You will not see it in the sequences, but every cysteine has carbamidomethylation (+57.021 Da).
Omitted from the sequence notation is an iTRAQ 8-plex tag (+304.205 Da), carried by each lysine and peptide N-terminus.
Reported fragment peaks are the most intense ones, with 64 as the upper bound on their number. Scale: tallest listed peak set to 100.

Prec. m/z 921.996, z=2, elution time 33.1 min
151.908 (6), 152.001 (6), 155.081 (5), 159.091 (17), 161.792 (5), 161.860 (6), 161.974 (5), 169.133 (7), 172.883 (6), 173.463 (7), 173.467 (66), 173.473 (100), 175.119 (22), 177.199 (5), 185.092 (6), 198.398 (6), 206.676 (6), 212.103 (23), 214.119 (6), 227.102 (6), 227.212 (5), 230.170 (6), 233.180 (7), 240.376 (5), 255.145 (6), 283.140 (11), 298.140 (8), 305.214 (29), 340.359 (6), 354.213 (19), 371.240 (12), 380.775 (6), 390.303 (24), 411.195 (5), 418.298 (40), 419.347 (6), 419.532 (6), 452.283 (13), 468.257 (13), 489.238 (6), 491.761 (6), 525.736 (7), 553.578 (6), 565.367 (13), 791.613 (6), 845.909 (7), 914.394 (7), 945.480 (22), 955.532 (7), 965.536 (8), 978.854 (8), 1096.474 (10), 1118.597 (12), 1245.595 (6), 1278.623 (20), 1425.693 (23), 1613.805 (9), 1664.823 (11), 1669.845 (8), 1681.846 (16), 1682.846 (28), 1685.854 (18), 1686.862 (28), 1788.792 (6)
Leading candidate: IFCYGVNSLNPVR
Conf.: very high, 99%
Mods: only the fixed ones
Theoretical neutral mass: 1841.9765 Da
Bond coverage: 7 of 12
Protein match: Altered inheritance of mitochondria protein 9, mitochondrial (AIM9, P40053)
Taxon: Saccharomyces cerevisiae
Neutral mass: 1841.977 Da
Order not shown by the fragments: V6-N10, P11-V12
Ions assigned:
- 175.119: y1
- 305.214: whole tag
- 354.213: y3-NH3
- 371.240: y3
- 390.303: a1
- 418.298: b1
- 468.257: y4-NH3
- 565.367: b2
- 945.480: b5
- 955.532: y9
- 1118.597: y10
- 1278.623: y11
- 1425.693: y12

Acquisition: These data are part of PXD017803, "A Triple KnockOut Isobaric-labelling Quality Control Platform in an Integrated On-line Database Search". This sample is of Saccharomyces cerevisiae origin. Yeast digests labelled with TMTpro following the SL-TMT protocol; analysed on Orbitrap Fusion/Fusion Lumos by real-time search SPS-MS3 or high-resolution MS2. Peptides were produced with trypsin as the protease. Fragmentation by HCD.